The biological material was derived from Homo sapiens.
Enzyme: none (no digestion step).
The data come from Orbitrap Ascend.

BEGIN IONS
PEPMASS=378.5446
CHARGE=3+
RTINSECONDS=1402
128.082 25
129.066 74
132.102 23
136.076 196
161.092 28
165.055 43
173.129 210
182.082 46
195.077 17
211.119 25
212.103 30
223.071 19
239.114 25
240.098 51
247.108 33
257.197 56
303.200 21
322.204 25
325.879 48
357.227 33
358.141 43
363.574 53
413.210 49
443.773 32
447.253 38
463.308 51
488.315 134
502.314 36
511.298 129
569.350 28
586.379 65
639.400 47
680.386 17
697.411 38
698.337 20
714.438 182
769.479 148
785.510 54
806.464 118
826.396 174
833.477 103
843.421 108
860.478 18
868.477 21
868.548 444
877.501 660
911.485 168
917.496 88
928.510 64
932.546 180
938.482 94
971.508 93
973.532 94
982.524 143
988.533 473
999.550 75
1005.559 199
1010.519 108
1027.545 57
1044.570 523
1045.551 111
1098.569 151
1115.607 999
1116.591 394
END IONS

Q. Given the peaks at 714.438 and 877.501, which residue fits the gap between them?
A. Here the gap is 163.063, a match for tyrosine (Y) with its residue mass of 163.063.

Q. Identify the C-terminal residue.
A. Alanine, symbol A.

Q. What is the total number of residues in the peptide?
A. 9 residues.

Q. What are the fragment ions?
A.
y2 +AA	161.09
y5 +RRL	586.38
y6 +Q	714.44
y7 +Y	877.50
y8 +Q	1005.56
b7	973.53
b8 +A	1044.57
y5-NH3	569.35
y6-NH3	697.41
y7-NH3	860.48
y8-NH3	988.53
b2-H2O	239.11
b2-NH3	240.10
b6-NH3	843.42
b8-NH3	1027.55
imm(Y)	136.08

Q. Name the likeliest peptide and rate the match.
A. QQYQRRLAA
Estimated confidence: almost certain, 99%

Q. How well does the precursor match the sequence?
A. Error in ppm: +1.6 (calculated m/z 378.5440).

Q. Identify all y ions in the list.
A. y2, y5, y6, y7 and y8.